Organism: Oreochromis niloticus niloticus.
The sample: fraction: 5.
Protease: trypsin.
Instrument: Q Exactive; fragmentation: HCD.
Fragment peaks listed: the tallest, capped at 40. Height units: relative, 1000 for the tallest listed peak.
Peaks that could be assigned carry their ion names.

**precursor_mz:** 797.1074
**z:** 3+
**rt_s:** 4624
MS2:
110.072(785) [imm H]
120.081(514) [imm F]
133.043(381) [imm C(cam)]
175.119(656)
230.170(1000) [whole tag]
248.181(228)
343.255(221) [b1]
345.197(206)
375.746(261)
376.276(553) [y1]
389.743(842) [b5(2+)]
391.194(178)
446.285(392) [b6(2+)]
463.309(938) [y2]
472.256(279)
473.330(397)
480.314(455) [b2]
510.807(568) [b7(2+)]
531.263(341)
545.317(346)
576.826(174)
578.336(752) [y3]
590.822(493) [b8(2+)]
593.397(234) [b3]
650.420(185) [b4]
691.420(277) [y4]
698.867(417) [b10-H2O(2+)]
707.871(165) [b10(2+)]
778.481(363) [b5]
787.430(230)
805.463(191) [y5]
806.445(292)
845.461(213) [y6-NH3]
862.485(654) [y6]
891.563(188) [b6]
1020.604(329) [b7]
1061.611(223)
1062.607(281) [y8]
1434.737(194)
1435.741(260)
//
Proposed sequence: [TMT6plex]-IHLGQLEC[Carbamidomethyl]FSLGNLDSK[TMT6plex]
Assignment confidence: 99%
PTMs: a TMT 6/10/11-plex tag on the N-terminus, carbamidomethylation on C8 and a TMT 6/10/11-plex tag on K17
Formula: C100[13C]8H175N25[15N]2O31S
Theoretical neutral mass: 2388.2877 Da
Mass error: +5.3 ppm
Backbone bonds with an ion: 16 of 16
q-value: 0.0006
Measured neutral mass: 2388.300 Da
Order not fixed by the main ion series: none